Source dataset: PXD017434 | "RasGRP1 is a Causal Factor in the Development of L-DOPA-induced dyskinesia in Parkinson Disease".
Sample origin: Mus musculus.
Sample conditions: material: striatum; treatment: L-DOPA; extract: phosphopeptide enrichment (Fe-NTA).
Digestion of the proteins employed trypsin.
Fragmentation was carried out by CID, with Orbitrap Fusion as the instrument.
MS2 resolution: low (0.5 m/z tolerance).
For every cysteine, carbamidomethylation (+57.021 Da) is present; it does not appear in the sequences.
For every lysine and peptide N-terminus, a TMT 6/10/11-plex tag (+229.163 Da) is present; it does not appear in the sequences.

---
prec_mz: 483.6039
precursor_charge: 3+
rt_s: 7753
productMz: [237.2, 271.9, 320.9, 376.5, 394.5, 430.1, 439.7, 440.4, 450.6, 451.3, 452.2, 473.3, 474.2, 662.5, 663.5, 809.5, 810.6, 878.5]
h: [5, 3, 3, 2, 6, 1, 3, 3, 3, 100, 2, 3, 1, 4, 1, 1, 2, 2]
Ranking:
  VVYAFS[Phospho]PK - near certain
PTMs: phosphorylation on S6 | Calculated mass: 1447.7882 Da | Matched intensity: 91% | Backbone bonds with an ion: 3 of 7 | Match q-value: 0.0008 | Source protein: Rho GTPase-activating protein 32 (Arhgap32, Q811P8) | Residues: 887-894 | Species: Mus musculus | Observed mass: 1447.790 Da | Stretches of unproven order: V1-A4, P7-K8
Fragment ions: 237.2 [y2^2], 271.9 [y3-98^2], 320.9 [y3^2], 394.5 [y4^2], 439.7 [b6-98^2], 451.3 [precursor-98^3], 473.3 [y2], 474.2 [y2+i], 662.5 [b4], 663.5 [b4+i], 809.5 [b5], 878.5 [b6-98]